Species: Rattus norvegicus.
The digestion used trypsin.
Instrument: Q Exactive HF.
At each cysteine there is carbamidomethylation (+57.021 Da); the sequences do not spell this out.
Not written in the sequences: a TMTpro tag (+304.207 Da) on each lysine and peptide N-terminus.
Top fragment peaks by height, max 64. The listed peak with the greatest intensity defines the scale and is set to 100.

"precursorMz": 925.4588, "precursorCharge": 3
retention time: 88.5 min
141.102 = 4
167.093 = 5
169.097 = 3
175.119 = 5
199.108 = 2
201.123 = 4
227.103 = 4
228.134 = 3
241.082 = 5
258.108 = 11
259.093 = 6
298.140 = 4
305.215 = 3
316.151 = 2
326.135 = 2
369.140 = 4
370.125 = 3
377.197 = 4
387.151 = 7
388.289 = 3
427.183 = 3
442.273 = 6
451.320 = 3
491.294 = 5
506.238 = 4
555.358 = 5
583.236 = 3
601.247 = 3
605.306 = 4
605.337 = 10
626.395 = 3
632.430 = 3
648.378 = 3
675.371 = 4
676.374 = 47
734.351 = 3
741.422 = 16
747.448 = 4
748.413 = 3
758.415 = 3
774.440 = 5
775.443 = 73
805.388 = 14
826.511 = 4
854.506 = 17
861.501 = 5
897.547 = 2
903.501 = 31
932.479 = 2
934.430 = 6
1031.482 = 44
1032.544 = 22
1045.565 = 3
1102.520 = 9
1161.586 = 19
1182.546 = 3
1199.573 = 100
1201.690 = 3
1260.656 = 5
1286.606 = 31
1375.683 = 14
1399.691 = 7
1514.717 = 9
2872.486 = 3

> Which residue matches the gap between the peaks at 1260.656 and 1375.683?
Subtraction gives 115.027, which matches the residue mass of aspartate (D) (115.027).

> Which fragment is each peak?
m/z 1199.573: y11
m/z 775.443: b4
m/z 676.374: b3
m/z 1031.482: y9
m/z 903.501: b5
m/z 1286.606: y12
m/z 1032.544: b6
m/z 1161.586: b7
m/z 1375.683: b9
m/z 805.388: y7
m/z 258.108: int QE
m/z 605.337: b2
m/z 1514.717: y14
m/z 1102.520: y10
m/z 387.151: int QEE
m/z 1399.691: y13
m/z 259.093: int EE
m/z 934.430: y8
m/z 241.082: int EE-18
m/z 491.294: b1
m/z 175.119: y1
m/z 1260.656: b8
m/z 377.197: y3
m/z 201.123: int LS
m/z 747.448: a4
m/z 141.102: int PA-28
m/z 605.306: y5
m/z 298.140: int APE
m/z 506.238: y4
m/z 227.103: int PE
m/z 369.140: int QEE-18
m/z 734.351: y6
m/z 427.183: int PEAE
m/z 1182.546: y11-17
m/z 169.097: int PA
m/z 648.378: a3
m/z 758.415: b4-17
m/z 305.215: cleaved tag
m/z 228.134: int VQ
m/z 199.108: int PE-28
m/z 316.151: int DLS

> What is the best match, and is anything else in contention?
WNAVQEEVDLSPAPEAEVEAMR (prob. 0.99)

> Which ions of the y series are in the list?
y1, y3, y4, y5, y6, y7, y8, y9, y10, y11, y12, y13 and y14.

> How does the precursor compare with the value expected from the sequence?
The expected m/z is 925.4591, making the error -0.3 ppm.